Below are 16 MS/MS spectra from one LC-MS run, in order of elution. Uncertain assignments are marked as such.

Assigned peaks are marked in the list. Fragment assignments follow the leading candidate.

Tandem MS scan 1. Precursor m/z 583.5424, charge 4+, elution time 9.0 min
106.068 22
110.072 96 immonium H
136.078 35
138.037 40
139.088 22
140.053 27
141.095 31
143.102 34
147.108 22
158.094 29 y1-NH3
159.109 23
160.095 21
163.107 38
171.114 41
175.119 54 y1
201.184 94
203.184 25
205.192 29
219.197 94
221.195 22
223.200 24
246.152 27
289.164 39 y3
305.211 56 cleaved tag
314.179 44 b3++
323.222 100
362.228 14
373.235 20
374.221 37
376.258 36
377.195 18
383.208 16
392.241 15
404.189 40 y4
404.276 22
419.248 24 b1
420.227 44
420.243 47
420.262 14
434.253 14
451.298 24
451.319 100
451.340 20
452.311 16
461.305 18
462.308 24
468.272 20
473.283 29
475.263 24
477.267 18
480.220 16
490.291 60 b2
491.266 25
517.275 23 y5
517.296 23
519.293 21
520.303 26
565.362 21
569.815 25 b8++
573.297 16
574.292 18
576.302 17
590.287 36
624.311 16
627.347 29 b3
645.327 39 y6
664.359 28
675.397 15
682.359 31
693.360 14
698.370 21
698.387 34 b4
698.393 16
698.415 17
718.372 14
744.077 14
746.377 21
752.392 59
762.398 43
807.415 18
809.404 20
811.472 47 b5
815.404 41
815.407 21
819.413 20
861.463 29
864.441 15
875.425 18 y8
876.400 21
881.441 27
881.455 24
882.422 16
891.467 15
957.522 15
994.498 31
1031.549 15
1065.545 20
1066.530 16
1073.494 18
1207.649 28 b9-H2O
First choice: [iTRAQ8plex]-NAHALPTESTETEQIDGGR picked at isotope +1 - 99%
Modified residues: an iTRAQ 8-plex tag on the N-terminus | Matched intensity: 23% | Cleavages seen: 12 of 18 | Protein's organism: Arachis hypogaea | Order taken from the database: P6-E8, S9-E11, T12-E13

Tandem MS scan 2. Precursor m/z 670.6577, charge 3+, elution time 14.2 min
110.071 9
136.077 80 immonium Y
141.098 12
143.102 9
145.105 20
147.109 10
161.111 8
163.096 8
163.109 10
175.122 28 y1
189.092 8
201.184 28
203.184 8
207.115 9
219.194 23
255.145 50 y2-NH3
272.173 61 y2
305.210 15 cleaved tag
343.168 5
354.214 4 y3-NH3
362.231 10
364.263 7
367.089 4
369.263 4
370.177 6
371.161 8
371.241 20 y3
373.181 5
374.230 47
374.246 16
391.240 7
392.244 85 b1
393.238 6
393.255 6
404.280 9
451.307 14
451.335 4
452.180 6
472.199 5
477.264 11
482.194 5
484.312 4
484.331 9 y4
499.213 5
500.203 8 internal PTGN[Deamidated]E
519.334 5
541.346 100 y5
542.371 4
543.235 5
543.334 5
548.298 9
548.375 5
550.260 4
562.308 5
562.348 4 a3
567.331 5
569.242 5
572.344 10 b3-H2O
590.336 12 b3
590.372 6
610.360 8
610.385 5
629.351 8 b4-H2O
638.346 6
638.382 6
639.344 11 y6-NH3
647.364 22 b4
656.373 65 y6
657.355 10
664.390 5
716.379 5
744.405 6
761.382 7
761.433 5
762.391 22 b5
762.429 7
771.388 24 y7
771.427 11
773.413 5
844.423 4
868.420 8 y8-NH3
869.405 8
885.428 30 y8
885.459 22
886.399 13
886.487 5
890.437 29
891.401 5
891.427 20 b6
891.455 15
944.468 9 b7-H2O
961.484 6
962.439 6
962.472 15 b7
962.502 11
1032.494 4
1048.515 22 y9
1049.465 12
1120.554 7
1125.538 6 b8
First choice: [iTRAQ8plex]-SPTGN[Deamidated]EAYNDN[Deamidated]GLVPR - 99%
Modified residues: an iTRAQ 8-plex tag on the N-terminus, deamidation on N5 and deamidation on N11 | Matched intensity: 54% | Cleavages seen: 14 of 15 | Order taken from the database: P2-T3

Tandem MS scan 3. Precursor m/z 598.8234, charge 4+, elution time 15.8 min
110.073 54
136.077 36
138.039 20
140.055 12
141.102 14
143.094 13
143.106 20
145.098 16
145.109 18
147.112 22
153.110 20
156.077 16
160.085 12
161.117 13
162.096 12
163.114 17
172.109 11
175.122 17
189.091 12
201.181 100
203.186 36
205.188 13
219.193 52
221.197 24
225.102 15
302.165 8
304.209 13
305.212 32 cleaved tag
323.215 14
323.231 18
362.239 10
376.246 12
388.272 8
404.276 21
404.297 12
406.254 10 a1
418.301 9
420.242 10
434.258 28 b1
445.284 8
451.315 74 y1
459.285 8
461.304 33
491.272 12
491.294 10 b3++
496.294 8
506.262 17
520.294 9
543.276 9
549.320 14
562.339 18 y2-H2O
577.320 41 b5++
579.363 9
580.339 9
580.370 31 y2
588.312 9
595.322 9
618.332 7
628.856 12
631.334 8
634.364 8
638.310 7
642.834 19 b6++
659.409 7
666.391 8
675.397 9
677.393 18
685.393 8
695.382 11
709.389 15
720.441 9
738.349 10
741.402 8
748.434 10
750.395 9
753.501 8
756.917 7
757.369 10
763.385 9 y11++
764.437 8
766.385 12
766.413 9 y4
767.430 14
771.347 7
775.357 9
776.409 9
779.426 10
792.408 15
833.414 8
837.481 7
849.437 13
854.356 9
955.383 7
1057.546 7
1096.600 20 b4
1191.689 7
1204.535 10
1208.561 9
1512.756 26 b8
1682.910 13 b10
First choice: [iTRAQ8plex]-EK[iTRAQ8plex]DDGMLDLGEEK[iTRAQ8plex] picked at isotope +1 - 99%
Modified residues: an iTRAQ 8-plex tag on the N-terminus, an iTRAQ 8-plex tag on K2 and an iTRAQ 8-plex tag on K13 | Matched intensity: 22% | Cleavages seen: 11 of 12 | Order taken from the database: L7-D8

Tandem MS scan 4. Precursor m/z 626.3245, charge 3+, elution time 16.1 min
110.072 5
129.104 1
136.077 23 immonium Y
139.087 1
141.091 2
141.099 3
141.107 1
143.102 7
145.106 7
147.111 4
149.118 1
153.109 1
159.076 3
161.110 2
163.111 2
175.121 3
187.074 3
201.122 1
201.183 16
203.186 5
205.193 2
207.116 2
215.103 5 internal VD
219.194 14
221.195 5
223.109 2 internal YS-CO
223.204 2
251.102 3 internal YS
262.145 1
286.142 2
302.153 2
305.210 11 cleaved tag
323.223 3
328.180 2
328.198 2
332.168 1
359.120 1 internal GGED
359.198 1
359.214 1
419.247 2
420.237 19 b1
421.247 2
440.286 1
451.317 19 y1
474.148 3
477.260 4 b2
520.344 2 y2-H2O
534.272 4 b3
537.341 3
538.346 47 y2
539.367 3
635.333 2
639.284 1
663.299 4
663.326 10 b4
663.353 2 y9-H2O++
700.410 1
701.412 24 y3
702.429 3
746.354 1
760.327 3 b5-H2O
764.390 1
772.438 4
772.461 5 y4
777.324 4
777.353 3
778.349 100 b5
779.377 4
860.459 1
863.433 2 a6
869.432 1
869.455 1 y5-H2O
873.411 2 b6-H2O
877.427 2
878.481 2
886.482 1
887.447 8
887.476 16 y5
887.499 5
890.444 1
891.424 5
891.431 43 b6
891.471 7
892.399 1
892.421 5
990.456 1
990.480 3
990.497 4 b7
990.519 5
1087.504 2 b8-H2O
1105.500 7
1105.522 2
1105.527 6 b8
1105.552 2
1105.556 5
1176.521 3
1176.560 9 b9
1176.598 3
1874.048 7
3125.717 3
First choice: [iTRAQ8plex]-N[Deamidated]GGEDLVDAYSK[iTRAQ8plex] - 99%
Modified residues: an iTRAQ 8-plex tag on the N-terminus, deamidation on N1 and an iTRAQ 8-plex tag on K12 | Matched intensity: 61% | Cleavages seen: 11 of 11 | Protein's organism: Arachis hypogaea | Order taken from the database: none

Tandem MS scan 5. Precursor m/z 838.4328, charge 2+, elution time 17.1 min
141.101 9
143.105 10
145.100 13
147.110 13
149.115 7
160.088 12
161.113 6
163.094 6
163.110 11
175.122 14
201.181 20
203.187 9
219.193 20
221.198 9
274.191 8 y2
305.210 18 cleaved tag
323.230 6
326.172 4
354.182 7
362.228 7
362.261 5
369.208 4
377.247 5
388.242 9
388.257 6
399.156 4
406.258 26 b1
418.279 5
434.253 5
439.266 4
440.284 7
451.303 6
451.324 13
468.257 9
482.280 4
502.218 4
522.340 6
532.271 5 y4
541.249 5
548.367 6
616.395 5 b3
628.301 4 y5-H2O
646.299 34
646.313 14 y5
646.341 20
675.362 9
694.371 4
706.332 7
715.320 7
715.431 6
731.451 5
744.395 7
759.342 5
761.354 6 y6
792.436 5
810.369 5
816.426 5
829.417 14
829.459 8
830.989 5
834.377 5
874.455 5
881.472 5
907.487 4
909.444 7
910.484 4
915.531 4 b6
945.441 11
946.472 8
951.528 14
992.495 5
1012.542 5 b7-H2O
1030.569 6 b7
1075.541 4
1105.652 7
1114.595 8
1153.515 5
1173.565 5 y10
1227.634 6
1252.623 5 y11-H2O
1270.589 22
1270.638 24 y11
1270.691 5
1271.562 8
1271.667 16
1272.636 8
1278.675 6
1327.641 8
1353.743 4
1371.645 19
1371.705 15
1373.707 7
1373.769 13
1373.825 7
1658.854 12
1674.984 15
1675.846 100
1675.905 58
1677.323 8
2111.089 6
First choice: [iTRAQ8plex]-TPLDLAN[Deamidated]NEEVR - 80%

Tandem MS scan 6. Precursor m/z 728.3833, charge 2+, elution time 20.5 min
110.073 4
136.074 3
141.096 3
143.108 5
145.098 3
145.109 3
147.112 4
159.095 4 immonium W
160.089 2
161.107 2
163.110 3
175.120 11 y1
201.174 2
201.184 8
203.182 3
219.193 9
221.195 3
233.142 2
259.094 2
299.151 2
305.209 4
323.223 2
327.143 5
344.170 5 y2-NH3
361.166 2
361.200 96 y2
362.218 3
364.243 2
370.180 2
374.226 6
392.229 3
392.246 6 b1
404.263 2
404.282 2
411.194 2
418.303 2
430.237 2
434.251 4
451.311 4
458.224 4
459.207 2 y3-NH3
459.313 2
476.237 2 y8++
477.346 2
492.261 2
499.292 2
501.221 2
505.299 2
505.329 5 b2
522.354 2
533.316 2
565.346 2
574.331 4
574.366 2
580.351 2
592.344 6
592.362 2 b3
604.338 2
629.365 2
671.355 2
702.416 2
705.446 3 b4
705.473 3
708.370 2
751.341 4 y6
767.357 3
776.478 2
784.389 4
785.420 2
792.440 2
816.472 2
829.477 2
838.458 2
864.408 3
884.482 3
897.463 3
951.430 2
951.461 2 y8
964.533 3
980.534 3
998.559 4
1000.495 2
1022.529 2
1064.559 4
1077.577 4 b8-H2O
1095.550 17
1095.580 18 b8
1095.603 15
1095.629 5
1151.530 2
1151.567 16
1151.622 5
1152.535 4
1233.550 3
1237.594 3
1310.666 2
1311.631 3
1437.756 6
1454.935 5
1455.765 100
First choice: [iTRAQ8plex]-SLSISTSN[Deamidated]WR - 99%
Modified residues: an iTRAQ 8-plex tag on the N-terminus and deamidation on N8 | Matched intensity: 30% | Cleavages seen: 6 of 9 | Protein's organism: Arachis hypogaea | Order taken from the database: S5-N8

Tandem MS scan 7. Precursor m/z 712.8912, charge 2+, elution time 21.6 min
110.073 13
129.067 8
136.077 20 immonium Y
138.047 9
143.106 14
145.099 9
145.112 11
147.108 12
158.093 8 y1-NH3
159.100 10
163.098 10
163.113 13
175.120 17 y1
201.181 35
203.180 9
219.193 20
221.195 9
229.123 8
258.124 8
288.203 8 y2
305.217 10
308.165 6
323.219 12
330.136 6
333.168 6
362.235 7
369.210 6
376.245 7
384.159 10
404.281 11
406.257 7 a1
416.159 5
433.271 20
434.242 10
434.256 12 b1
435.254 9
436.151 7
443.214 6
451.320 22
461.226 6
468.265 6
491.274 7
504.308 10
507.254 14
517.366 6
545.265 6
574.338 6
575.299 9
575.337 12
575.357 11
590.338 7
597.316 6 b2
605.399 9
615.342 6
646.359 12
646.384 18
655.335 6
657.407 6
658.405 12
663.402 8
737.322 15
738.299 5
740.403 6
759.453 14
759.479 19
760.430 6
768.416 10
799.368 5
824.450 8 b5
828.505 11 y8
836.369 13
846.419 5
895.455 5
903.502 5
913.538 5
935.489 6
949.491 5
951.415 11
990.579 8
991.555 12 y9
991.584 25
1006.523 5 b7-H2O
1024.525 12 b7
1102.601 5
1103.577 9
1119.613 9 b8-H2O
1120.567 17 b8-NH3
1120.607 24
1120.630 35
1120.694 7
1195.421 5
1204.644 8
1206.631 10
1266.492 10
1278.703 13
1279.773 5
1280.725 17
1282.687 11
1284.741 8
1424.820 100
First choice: [iTRAQ8plex]-EYGIGAQ[Deamidated]ILR - 30%

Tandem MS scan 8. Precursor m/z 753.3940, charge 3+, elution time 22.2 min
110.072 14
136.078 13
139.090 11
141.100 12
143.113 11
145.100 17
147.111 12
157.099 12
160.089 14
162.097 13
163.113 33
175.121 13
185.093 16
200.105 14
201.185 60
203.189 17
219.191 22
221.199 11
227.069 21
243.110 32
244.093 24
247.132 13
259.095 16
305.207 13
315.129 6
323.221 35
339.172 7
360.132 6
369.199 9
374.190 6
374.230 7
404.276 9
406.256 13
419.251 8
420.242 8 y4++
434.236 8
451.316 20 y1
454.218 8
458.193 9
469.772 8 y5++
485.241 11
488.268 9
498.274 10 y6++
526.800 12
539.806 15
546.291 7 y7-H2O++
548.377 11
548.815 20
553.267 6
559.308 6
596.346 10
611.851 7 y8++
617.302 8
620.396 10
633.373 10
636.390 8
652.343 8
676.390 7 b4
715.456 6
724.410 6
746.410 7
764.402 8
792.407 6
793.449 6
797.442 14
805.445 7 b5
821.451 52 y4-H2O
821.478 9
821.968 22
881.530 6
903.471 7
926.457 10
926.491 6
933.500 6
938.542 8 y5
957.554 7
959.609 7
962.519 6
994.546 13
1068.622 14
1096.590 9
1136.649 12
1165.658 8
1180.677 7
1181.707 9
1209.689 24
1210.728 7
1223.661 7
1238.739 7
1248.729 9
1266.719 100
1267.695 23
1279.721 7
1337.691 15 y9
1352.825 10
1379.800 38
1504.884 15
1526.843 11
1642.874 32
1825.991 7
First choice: [iTRAQ8plex]-SINGENDLNGVDC[Carbamidomethyl]LK[iTRAQ8plex] picked at isotope +2 - 30%; else [iTRAQ8plex]-SINGENDLN[Deamidated]GVDC[Carbamidomethyl]LK[iTRAQ8plex] picked at isotope +1 - 5%

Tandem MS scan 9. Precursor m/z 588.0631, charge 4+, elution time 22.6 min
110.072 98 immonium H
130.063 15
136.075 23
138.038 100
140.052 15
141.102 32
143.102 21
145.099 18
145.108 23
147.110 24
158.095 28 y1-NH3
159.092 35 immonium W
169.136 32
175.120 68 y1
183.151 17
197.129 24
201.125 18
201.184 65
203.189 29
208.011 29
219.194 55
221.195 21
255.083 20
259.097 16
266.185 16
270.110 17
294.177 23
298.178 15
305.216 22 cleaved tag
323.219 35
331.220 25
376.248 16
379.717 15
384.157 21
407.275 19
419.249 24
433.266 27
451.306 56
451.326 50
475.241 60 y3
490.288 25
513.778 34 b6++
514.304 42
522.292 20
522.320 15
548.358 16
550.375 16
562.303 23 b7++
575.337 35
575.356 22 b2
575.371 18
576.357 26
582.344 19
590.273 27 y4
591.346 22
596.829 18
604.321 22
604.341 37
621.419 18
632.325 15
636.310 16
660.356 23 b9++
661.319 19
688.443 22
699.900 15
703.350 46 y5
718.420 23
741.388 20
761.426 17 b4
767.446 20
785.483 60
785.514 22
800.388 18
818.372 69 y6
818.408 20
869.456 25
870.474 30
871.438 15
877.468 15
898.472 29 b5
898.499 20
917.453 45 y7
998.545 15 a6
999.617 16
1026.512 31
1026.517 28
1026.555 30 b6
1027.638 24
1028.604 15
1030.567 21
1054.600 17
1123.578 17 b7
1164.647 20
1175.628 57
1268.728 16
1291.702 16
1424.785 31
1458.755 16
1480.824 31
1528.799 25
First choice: [iTRAQ8plex]-RNAN[Deamidated]HQPPVLVDLDWNR - 70%; else [iTRAQ8plex]-RN[Deamidated]ANHQPPVLVDLDWNR - 15%; else [iTRAQ8plex]-R[Deamidated]NANHQPPVLVDLDWNR - 5%

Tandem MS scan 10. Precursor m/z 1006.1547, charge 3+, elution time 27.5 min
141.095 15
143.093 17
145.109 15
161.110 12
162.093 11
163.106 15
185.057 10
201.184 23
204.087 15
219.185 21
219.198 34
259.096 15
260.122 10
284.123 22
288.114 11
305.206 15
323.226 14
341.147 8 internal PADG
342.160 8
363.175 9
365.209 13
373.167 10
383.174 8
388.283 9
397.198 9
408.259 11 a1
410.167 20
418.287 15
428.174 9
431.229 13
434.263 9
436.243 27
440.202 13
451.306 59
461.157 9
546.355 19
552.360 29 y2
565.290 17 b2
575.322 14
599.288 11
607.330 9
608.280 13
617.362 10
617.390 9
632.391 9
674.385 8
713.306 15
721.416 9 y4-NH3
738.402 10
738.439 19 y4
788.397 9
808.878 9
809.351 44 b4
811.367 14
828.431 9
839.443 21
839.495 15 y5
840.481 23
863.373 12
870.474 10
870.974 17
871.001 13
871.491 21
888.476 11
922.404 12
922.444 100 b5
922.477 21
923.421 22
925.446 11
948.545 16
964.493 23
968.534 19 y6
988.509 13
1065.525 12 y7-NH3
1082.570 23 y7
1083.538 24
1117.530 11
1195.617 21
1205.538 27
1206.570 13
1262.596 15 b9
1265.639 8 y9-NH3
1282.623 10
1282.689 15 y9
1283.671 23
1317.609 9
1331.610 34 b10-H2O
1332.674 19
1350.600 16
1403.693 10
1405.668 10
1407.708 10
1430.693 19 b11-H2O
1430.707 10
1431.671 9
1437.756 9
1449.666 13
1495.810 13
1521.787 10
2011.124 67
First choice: [iTRAQ8plex]-MEEDLPADGSVADVSLNETGETK[iTRAQ8plex] picked at isotope +1 - 80%; else [iTRAQ8plex]-MEEDLPADGSVADVSLN[Deamidated]ETGETK[iTRAQ8plex] - 10%

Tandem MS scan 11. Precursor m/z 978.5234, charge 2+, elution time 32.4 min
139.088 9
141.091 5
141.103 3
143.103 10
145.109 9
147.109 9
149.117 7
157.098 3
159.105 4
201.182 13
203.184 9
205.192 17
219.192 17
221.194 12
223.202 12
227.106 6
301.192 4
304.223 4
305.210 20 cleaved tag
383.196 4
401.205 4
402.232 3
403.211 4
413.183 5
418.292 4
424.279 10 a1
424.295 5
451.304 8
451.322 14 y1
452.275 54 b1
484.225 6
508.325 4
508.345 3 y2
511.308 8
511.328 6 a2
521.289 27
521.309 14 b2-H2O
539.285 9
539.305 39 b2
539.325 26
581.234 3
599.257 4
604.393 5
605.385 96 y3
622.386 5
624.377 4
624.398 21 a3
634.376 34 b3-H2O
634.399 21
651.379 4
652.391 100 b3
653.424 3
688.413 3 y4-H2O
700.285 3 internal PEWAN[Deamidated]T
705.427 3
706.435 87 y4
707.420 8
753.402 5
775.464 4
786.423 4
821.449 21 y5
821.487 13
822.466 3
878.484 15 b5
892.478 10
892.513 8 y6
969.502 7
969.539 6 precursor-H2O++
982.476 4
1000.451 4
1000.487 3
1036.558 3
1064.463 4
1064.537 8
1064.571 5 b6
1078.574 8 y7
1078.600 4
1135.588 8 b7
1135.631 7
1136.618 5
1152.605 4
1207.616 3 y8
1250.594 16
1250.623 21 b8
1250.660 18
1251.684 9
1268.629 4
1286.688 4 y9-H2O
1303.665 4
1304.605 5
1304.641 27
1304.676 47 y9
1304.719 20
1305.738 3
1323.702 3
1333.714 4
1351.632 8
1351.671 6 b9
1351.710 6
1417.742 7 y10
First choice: [iTRAQ8plex]-FSIPEWAN[Deamidated]TPGK[iTRAQ8plex] - 99%
Modified residues: an iTRAQ 8-plex tag on the N-terminus, deamidation on N8 and an iTRAQ 8-plex tag on K12 | Matched intensity: 55% | Cleavages seen: 11 of 11 | Protein's organism: Arachis hypogaea | Order taken from the database: none

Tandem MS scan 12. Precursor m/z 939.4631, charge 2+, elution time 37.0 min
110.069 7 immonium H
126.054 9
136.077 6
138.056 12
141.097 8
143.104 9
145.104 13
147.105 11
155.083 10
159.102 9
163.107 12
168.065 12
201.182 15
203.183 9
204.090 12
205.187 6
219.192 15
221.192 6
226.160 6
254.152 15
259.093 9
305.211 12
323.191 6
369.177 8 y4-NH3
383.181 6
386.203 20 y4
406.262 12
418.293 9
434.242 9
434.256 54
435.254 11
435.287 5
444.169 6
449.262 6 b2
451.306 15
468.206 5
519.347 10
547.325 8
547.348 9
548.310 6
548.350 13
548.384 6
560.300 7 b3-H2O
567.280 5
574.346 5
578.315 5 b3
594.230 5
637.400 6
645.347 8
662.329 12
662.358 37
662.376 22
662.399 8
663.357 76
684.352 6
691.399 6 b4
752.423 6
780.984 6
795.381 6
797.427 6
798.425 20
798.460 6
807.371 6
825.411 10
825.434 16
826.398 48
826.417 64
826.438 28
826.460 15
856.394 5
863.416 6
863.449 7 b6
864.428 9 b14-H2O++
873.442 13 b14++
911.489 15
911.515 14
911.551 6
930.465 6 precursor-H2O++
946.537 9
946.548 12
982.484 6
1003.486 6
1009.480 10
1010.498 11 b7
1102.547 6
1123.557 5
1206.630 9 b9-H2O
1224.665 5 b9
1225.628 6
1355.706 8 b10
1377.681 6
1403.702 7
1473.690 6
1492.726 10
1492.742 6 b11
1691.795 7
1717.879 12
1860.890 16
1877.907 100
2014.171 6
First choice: [iTRAQ8plex]-GSEIGDFLTMHPGVN - 75%

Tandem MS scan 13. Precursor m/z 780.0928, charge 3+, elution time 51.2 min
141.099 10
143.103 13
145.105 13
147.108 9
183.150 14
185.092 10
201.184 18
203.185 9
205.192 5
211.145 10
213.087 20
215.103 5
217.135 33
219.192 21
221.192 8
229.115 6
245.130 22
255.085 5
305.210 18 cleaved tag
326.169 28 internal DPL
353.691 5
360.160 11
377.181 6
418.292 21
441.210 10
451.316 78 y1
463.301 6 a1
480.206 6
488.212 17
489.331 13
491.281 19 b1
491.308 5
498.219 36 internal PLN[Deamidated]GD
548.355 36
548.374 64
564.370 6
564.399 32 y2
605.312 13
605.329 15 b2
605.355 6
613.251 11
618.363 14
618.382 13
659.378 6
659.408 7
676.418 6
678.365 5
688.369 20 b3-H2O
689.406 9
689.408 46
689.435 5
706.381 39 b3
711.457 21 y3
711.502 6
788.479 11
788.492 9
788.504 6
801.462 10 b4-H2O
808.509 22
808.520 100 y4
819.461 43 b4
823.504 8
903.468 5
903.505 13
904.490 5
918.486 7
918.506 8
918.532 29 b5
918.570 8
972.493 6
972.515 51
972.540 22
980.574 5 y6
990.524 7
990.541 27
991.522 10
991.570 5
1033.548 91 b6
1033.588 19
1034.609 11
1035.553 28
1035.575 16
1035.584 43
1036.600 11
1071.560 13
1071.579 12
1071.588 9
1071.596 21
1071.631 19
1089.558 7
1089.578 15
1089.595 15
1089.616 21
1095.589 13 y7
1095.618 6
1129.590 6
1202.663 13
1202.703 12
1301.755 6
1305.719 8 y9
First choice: [iTRAQ8plex]-WNTIVDPLN[Deamidated]GDPFIK[iTRAQ8plex] - 98%
Modified residues: an iTRAQ 8-plex tag on the N-terminus, deamidation on N9 and an iTRAQ 8-plex tag on K15 | Matched intensity: 35% | Cleavages seen: 12 of 14 | Order taken from the database: P7-L8, G10-D11

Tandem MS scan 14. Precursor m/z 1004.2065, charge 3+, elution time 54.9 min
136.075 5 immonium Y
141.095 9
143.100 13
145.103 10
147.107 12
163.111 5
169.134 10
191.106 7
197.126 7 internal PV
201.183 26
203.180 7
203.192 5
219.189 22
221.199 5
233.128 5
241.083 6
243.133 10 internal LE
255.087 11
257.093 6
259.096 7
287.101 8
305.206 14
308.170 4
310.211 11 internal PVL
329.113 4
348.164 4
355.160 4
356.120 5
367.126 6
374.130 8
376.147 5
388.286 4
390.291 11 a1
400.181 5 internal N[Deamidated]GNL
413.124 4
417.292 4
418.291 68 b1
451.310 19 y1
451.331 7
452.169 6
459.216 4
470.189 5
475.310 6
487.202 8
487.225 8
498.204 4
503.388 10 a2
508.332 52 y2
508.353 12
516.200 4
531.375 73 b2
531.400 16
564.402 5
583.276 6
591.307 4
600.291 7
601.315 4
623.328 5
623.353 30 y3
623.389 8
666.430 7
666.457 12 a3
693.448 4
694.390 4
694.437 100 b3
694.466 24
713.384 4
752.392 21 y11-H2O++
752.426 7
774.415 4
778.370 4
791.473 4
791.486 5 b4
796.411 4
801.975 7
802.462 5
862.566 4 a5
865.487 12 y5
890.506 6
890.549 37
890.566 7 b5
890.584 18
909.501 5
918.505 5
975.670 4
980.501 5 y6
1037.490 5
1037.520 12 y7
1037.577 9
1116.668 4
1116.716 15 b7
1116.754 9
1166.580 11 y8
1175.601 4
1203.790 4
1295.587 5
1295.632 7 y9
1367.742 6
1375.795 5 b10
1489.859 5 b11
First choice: [iTRAQ8plex]-LLYPVLLSN[Deamidated]GNLLEEGDLEN[Deamidated]GK[iTRAQ8plex] - 95%
Modified residues: an iTRAQ 8-plex tag on the N-terminus, deamidation on N9, deamidation on N20 and an iTRAQ 8-plex tag on K22 | Matched intensity: 48% | Cleavages seen: 16 of 21 | Protein's organism: Arachis hypogaea | Order taken from the database: S8-G10, L18-E19

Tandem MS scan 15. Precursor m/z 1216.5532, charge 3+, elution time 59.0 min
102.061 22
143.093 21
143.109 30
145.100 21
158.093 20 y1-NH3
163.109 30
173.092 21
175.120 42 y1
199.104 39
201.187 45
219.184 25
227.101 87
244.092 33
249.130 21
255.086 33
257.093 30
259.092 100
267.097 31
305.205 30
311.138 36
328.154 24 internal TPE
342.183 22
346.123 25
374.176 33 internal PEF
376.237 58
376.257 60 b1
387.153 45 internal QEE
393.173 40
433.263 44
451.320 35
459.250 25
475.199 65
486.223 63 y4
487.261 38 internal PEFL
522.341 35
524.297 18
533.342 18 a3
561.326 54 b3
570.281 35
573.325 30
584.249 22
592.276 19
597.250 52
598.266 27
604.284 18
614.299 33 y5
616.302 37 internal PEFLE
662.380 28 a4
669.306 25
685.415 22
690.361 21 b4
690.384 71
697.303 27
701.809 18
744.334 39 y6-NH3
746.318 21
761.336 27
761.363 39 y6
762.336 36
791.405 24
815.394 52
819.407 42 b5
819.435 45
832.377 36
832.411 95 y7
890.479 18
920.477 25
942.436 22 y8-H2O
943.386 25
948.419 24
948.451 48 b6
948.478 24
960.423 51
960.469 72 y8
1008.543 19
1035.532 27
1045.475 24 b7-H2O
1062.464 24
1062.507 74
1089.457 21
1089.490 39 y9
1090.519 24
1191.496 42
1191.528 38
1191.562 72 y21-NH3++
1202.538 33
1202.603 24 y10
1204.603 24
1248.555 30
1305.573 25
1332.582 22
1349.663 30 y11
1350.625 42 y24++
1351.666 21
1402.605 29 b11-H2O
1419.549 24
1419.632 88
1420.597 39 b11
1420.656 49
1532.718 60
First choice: [iTRAQ8plex]-AGQEEEDEGGNIFSGFTPEFLEQAFQVD[Dehydrated]DR - 45%; else [iTRAQ8plex]-AGQEEEDEGGNIFSGFTPEFLEQAFQVDD[Dehydrated]R - 45%
Protein's organism: Arachis hypogaea

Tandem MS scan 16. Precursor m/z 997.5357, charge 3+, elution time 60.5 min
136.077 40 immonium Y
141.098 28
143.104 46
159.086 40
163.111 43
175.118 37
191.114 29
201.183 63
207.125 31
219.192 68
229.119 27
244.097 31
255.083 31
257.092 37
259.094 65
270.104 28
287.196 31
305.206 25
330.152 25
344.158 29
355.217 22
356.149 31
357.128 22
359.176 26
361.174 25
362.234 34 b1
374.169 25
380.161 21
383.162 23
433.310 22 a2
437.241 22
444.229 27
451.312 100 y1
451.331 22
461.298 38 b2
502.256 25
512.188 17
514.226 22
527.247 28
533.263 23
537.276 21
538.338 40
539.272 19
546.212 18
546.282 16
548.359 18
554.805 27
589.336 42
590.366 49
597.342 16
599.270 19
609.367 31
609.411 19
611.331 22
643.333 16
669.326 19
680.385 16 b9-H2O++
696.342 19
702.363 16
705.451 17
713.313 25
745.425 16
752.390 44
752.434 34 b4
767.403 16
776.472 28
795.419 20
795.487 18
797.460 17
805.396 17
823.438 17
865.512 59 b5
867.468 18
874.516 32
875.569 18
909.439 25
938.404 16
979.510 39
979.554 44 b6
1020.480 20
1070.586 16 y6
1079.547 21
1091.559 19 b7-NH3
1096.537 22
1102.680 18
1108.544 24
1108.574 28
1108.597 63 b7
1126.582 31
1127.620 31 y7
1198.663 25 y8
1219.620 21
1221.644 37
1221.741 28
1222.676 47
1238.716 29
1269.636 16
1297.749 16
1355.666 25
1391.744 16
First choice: [iTRAQ8plex]-GVQYLNEIRDSIVAGFQWASK[iTRAQ8plex] picked at isotope +1 - 99%
Modified residues: an iTRAQ 8-plex tag on the N-terminus and an iTRAQ 8-plex tag on K21 | Matched intensity: 19% | Cleavages seen: 10 of 20 | Protein's organism: Arachis hypogaea | Order taken from the database: Q3-Y4, I8-V13, F16-S20

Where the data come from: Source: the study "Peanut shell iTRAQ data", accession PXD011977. Origin (species): Arachis hypogaea. Proteins were proteolysed with trypsin. Spectrometer: TripleTOF 5600.